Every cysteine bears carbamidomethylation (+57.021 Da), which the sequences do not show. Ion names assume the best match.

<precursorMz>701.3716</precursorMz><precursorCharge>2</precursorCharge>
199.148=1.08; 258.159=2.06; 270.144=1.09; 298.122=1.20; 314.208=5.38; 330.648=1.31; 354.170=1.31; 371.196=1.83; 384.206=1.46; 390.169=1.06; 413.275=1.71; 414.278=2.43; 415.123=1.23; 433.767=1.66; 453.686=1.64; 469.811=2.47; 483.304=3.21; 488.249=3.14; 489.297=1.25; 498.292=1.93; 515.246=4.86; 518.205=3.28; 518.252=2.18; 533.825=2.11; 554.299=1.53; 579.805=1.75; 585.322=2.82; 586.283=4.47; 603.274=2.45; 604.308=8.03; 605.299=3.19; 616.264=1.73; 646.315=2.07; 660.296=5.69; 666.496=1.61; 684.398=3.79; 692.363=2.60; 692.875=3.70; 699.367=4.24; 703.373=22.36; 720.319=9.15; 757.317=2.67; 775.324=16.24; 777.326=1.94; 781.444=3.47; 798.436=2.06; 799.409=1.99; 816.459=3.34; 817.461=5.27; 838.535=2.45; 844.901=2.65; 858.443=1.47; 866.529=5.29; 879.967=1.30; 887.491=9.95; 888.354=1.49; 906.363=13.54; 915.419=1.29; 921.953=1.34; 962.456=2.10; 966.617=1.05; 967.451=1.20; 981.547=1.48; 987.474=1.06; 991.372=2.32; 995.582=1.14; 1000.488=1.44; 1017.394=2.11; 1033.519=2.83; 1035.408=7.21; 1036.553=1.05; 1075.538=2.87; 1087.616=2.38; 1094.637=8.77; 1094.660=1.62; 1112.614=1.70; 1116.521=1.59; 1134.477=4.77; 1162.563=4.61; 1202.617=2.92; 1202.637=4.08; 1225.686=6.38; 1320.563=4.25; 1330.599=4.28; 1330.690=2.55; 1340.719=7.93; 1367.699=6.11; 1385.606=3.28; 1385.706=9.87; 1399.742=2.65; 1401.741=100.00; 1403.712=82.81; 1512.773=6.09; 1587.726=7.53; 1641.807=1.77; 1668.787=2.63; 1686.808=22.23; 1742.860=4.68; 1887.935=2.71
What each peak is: 604.308 = y5, 703.373 = y6, 816.459 = y7, 887.491 = y8, 1087.616 = y9, 1202.637 = y10, 1330.690 = y11, 515.246 = b4, 586.283 = b5, 699.367 = b6, 798.436 = b7, 258.159 = y2-H2O, 692.363 = precursor-H2O++, 1401.741 = precursor
Top hit: AQDK(lac)AIVQEATR
Reliability: possible, 40%
Close rivals: anything else (possible, 60%)

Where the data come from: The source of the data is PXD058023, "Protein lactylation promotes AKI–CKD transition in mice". Organism of origin: Mus musculus. Digestion of the proteins employed trypsin. Spectrometer: timsTOF Pro. These are deconvoluted peaks, so an ion of higher charge, the precursor included, can appear at its 1+ m/z.